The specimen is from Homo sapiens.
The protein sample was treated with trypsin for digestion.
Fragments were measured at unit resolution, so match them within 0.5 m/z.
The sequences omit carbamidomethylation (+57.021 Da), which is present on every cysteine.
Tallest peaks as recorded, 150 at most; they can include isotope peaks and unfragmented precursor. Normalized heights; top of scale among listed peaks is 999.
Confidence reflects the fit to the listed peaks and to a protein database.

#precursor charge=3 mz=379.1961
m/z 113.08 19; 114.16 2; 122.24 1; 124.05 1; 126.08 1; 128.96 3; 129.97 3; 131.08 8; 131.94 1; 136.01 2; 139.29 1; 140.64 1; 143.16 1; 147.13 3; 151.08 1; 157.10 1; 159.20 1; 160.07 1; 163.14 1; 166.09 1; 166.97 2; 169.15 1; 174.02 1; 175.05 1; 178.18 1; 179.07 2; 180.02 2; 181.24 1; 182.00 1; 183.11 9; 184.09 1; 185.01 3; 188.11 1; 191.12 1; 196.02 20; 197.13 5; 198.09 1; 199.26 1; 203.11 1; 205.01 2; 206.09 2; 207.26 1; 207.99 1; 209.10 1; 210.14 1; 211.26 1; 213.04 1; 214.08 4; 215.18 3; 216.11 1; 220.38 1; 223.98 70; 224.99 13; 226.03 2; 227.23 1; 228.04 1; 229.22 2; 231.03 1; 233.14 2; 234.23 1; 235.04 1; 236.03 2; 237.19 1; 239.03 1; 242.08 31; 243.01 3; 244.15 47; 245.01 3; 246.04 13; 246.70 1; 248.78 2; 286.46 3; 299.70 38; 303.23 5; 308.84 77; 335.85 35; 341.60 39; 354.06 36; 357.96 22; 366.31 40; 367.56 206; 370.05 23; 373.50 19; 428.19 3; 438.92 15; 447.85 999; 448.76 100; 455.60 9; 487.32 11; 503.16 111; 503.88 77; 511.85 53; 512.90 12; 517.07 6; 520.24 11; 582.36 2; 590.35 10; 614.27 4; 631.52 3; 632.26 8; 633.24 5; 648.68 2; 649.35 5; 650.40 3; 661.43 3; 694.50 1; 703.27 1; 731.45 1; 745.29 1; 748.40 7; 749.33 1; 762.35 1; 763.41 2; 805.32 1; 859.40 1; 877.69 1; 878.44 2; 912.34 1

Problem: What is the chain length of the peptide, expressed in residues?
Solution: A total of 9 residues.

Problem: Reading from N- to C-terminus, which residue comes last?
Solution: K = lysine.

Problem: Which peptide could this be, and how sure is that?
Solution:
- (+42.01)-AQYDELARK: probable

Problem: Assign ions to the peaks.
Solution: 223.98 is b2-H2O, 242.08 is b2, 244.15 is y4++, 299.70 is y5-H2O++, 308.84 is y5++, 341.60 is y8+++, 366.31 is y6++, 447.85 is y7++, 511.85 is y8++

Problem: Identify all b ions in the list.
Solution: b2.

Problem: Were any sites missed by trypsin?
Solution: 1, on the C-terminal side of R8.

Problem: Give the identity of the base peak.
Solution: Ion y7++ is the peak at m/z 447.85: the last 7 residues (YDELARK), charge 2+.